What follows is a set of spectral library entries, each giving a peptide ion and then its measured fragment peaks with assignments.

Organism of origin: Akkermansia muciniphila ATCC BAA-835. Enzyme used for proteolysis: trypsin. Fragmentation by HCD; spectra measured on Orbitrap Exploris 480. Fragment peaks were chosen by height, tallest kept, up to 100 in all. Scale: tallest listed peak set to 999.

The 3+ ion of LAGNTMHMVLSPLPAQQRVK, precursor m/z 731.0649
101.071 45 immonium Q
110.071 178 immonium H
120.081 84
129.102 272 y1-H2O+
136.076 123
147.112 66 y1+
157.133 89 a2+
173.129 47
175.119 178
183.149 84
185.128 74 b2+
201.124 40
211.146 40
226.120 39
234.145 97
246.156 79
249.160 96
251.151 50
254.149 86
272.161 190
347.229 264
357.250 75
367.235 262
371.240 104
380.194 47
385.245 313
405.240 41 y7-NH3++
413.749 447 y7++
451.269 82
454.269 77
460.314 109
464.235 59
470.337 118
471.294 219
472.279 58
479.263 139
480.328 100
498.328 146
518.819 47 y9++
560.319 281
561.368 91
567.353 85
569.279 117 b11-H2O++
580.313 42
585.363 94
596.388 390
608.302 205
616.859 555
618.349 50
626.817 91 b12++
633.333 48
658.396 73 y5+
669.706 129
674.374 93
683.355 45 b13++
688.357 54
698.392 50
713.472 116
721.903 160
722.403 250
725.443 176
725.700 61
728.401 40
729.436 123 y6+
732.735 137
736.398 65
754.392 58
802.464 41 y14++
809.466 56 y7-NH3+
826.490 999 y7+
828.506 72
847.434 119
851.432 41
853.529 275
856.371 72 b8+
865.442 153
866.434 64
929.963 42
939.579 44 y8+
949.464 41
955.448 179 b9+
958.458 339
971.466 45
982.572 314
1004.029 79 y18++
1004.544 98
1024.530 50
1036.640 125 y9+
1039.559 45 y19++
1040.014 153
1040.494 115
1068.524 89 b10+
1119.633 58
1120.623 40
1123.660 66 y10+
1137.548 166 b11-H2O+
1155.564 139 b11+
1215.604 51
1286.713 51
1365.714 59 b13+
Est. probability: 0.99

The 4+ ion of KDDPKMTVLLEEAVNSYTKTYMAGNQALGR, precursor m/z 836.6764
101.071 194 immonium Q
102.055 172 immonium E
104.053 224 immonium M
110.072 250
115.087 118
120.081 768
129.102 999
136.076 542 immonium Y
141.102 123
159.092 170
169.097 122
173.129 208 TV-CO internal
175.120 143 y1+
185.092 113
185.165 110
199.107 119
199.181 118
201.124 164 TV internal
217.136 107
219.149 183
226.119 128 b2-H2O+
227.103 137 b2-NH3+
230.150 135 TK internal
232.140 236 y2+
254.150 131
272.173 190
330.130 113 EEA internal
345.226 163 y3+
359.156 521 b3+
416.263 248 y4+
444.238 142
500.779 282
505.776 129 b9-H2O++
514.776 225 b9++
544.324 153 y5+
557.321 222
571.319 195 b10++
579.303 122
584.299 247 b5+
635.842 150 b11++
655.350 139
658.368 161 y6+
670.396 125 PKMTVL internal
683.371 110
698.360 107 y7-NH3+
700.363 294 b12++
705.867 112 y13++
715.385 730 y7+
735.881 378 b13++
749.383 158
785.412 133 b14++
786.422 748 y8+
787.416 391
787.894 118
798.395 108 b7-H2O+
816.393 128 b7+
828.425 162
830.910 220 y15++
831.415 268 y15++ 13C
842.429 117 b15++
849.438 111
879.425 178 y16-NH3++
886.462 106
887.935 707 y16++
894.412 117
897.456 122 b8-H2O+
898.469 133
915.467 264 b8+
917.473 728 y9+
928.961 137 y17-NH3++
929.460 225 y17-NH3++ 13C
937.466 540 y17++
957.920 107
958.451 130
964.484 149 y18-NH3++
966.487 127
972.984 462 y18++
995.514 157
1007.464 114
1010.500 110
1028.538 470 b9+
1029.002 184 y19-NH3++
1034.535 155
1037.512 418 y19++
1080.542 324 y10+
1084.547 110
1093.063 111
1093.541 178
1094.008 159
1102.038 543 y20++
1123.582 118 b20-H2O++
1124.576 186
1132.578 110 b20++
1141.622 232 b10+
1150.586 109
1158.573 425 y21++
1181.577 391 y11+
1214.614 111
1215.115 207 y22++
1309.670 135 y12+
Est. probability: 0.99